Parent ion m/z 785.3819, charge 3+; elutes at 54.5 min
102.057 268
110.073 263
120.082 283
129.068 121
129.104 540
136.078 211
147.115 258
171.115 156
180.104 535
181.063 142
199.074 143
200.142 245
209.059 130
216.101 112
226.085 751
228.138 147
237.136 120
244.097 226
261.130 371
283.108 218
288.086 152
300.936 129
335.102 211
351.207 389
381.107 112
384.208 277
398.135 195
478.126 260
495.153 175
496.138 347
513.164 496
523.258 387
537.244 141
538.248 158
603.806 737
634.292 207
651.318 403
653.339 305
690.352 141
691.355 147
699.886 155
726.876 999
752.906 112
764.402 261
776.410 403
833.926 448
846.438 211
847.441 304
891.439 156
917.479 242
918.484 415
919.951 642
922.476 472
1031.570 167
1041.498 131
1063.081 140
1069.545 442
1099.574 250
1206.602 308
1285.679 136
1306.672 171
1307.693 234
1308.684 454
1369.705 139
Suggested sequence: IESEDGGDVFVHFSAIQGDGFK 99%
Modifications: none
Elemental formula: C105H152N26O36
Theoretical neutral mass: 2353.0863 Da
Error: +16.0 ppm
Explained intensity: 42%
Cleavages seen: 12 of 21
Protein: Cold-shock protein (RAK27_02485, A0AAW9JXU8)
Residues: 18-39
Species: Carnobacterium maltaromaticum
Measured neutral mass: 2353.124 Da
Ion assignments:
102.057 268 imm(E)
110.073 263 imm(H)
120.082 283 imm(F)
129.068 121 unknown
129.104 540 y1-H2O+
136.078 211 unknown
147.115 258 y1+
171.115 156 unknown
180.104 535 unknown
181.063 142 unknown
199.074 143 unknown
200.142 245 unknown
209.059 130 unknown
216.101 112 unknown
226.085 751 unknown
228.138 147 unknown
237.136 120 unknown
244.097 226 unknown
261.130 371 unknown
283.108 218 unknown
288.086 152 unknown
300.936 129 unknown
335.102 211 unknown
351.207 389 y3+
381.107 112 unknown
384.208 277 internal FVH
398.135 195 unknown
478.126 260 unknown
495.153 175 unknown
496.138 347 unknown
513.164 496 unknown
523.258 387 y5+
537.244 141 unknown
538.248 158 unknown
603.806 737 y11++
634.292 207 y6-NH3+
651.318 403 y6+
653.339 305 y12++
690.352 141 unknown
691.355 147 unknown
699.886 155 unknown
726.876 999 y13++
752.906 112 unknown
764.402 261 y7+
776.410 403 y14++
833.926 448 y15++
846.438 211 unknown
847.441 304 unknown
891.439 156 unknown
917.479 242 unknown
918.484 415 unknown
919.951 642 unknown
922.476 472 y9+
1031.570 167 unknown
1041.498 131 unknown
1063.081 140 unknown
1069.545 442 y10+
1099.574 250 unknown
1206.602 308 y11+
1285.679 136 unknown
1306.672 171 unknown
1307.693 234 unknown
1308.684 454 unknown
1369.705 139 unknown

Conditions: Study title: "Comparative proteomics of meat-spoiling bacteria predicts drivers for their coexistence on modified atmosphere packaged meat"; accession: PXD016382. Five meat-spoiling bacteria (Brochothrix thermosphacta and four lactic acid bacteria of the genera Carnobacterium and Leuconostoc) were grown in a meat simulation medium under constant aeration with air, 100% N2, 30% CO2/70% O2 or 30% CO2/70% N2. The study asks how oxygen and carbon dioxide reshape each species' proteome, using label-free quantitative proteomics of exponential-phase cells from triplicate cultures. Recorded for this sample: material: bacterial cells; medium: meat simulation medium; time: exponential growth phase. Cleaved with trypsin. MS2 spectra: HCD, acquired on Q Exactive HF-X.